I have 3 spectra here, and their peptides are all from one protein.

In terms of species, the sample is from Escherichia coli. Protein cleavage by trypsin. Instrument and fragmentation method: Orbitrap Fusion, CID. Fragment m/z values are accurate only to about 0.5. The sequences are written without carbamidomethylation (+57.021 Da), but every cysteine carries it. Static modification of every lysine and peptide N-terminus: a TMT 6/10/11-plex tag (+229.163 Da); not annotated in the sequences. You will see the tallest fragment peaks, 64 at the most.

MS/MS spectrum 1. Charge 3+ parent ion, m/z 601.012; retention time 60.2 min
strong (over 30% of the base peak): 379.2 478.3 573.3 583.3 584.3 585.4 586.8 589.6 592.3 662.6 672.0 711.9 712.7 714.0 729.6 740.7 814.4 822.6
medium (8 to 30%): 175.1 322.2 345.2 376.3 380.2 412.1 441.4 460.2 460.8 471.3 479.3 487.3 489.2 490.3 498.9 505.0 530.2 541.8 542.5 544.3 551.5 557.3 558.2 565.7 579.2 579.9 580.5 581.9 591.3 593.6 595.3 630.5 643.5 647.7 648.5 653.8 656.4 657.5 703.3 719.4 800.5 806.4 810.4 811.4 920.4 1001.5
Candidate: QILPEANSQIVGFR (firm)
Matched peaks: 175.1 y1; 322.2 y2; 379.2 y3; 380.2 y3 M+1; 460.8 y8^2; 471.3 b2; 478.3 y4; 541.8 b8^2; 573.3 y5-18; 584.3 b3; 585.4 b3 M+1; 591.3 y5; 595.3 prec-18^3; 662.6 b10^2; 711.9 b11^2; 719.4 y6; 740.7 b12^2; 806.4 y7; 810.4 b5; 811.4 b5 M+1; 814.4 b13^2; 920.4 y8

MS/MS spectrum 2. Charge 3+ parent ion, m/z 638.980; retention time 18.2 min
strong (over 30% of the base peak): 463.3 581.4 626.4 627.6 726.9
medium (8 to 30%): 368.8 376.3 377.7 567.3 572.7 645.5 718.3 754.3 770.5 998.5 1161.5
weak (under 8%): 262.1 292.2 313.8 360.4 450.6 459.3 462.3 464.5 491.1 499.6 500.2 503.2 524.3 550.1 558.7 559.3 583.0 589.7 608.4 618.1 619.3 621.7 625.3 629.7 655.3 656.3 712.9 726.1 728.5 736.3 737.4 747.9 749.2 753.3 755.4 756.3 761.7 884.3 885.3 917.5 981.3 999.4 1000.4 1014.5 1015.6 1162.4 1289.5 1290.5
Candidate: YMMDNNYQYSK (firm)
Matched peaks: 368.8 y4-18^2; 376.3 y1; 377.7 y4^2; 459.3 y5^2; 463.3 y2; 464.5 y2 M+1; 499.6 b6^2; 524.3 b2; 581.4 b7^2; 608.4 y3-18; 626.4 y3; 645.5 b8^2; 655.3 b3; 656.3 b3 M+1; 718.3 b9-18^2 or b9-17^2; 726.9 b9^2; 736.3 y4-18; 754.3 y4; 755.4 y4 M+1; 770.5 b10^2; 884.3 b5; 885.3 b5 M+1; 917.5 y5; 998.5 b6; 999.4 b6 M+1; 1161.5 b7; 1162.4 b7 M+1; 1289.5 b8; 1290.5 b8 M+1

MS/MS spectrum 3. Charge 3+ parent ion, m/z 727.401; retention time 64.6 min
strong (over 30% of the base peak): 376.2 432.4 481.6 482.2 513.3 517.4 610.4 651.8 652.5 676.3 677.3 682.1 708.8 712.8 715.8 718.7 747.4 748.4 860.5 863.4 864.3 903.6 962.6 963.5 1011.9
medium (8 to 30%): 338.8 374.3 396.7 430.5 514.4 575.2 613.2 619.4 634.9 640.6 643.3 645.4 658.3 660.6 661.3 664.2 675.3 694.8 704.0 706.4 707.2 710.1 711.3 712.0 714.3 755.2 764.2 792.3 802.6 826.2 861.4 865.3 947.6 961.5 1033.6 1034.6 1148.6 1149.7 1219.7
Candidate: AESFQAVADATLAYHK (firm)
Matched peaks: 338.8 y3^2; 374.3 y4^2; 376.2 y1; 513.3 y2; 514.4 y2 M+1; 517.4 b8^2; 610.4 b10^2; 651.8 b11-18^2; 658.3 y3-18; 661.3 b11^2; 664.2 b4; 676.3 y3; 677.3 y3 M+1; 694.8 y11^2; 747.4 y4; 748.4 y4 M+1; 792.3 b5; 860.5 y5; 861.4 y5 M+1; 863.4 b6; 961.5 y6; 962.6 b7; 963.5 b7 M+1; 1033.6 b8; 1034.6 b8 M+1; 1148.6 b9; 1219.7 b10

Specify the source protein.
ADP-L-glycero-D-manno-heptose-6-epimerase (hldD, P67911).

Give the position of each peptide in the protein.
YMMDNNYQYSK (88-98), QILPEANSQIVGFR (153-166), AESFQAVADATLAYHK (240-255).

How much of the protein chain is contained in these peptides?
Coverage 13% (41/310 residues).